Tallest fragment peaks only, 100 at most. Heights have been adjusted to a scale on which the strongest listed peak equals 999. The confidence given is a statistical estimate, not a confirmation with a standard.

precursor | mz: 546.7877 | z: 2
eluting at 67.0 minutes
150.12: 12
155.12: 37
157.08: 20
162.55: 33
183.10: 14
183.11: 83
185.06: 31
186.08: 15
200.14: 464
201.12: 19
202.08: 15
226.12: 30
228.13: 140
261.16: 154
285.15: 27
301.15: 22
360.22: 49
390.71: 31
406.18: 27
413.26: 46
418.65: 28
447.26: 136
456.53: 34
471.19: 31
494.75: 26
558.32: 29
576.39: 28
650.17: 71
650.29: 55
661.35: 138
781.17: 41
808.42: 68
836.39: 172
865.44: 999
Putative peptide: NLGFDVSVNK
Conf.: very high
Could also be: -
Elemental formula: C48H77N13O16; Calculated monoisotopic mass: 1091.5611 Da; Matched intensity: 70%; Cleavages seen: 6 of 9; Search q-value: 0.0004; Precursor neutral mass: 1091.561 Da
Explained peaks: a_2 (200.14); b_2 (228.13); y_2 (261.16); b_3 (285.15); y_3 (360.22); y_4 (447.26); y_6 (661.35); y_7 (808.42); y_8 (865.44)

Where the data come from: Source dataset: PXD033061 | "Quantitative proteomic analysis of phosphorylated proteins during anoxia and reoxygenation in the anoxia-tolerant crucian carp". Origin (species): Carassius carassius. The sample: material: brain; extract: phosphopeptides (TiO2 enrichment). The digesting enzyme was trypsin. Which instrument? Q Exactive.